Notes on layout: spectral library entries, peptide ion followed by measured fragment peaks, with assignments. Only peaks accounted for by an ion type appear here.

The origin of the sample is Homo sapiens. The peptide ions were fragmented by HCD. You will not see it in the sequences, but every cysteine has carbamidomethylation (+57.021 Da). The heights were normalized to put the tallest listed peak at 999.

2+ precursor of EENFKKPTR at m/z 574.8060
175.119 206 y1+
231.098 63 a2+
241.081 88 b2-H2O+
259.093 78 b2+
276.169 60 y2+
355.124 235 b3-H2O+
373.135 96 b3+
373.220 572 y3+
388.742 88 y6++
437.251 71 y7-NH3++
445.764 301 y7++
492.208 27 a4+
501.315 397 y4+
502.196 48 b4-H2O+
510.286 122 y8++
520.204 23 b4+
565.801 999 precursor-H2O++
629.408 318 y5+
873.489 24 y7-NH3+
890.522 116 y7+
Confidence: 0.99

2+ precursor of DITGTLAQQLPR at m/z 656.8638
141.065 37 internal TG-H2O
159.077 61 internal TG
175.119 251 y1+
201.123 963 a2+
229.118 270 b2+
255.145 169 y2-NH3+
272.172 804 y2+
385.256 207 y3+
470.224 79 b5-H2O+
513.312 199 y4+
583.307 82 b6-H2O+
624.351 74 y5-NH3+
641.371 460 y5+
712.409 999 y6+
825.497 405 y7+
926.542 192 y8+
965.558 54 y9-H2O+
983.562 351 y9+
1084.605 246 y10+
Confidence: 0.99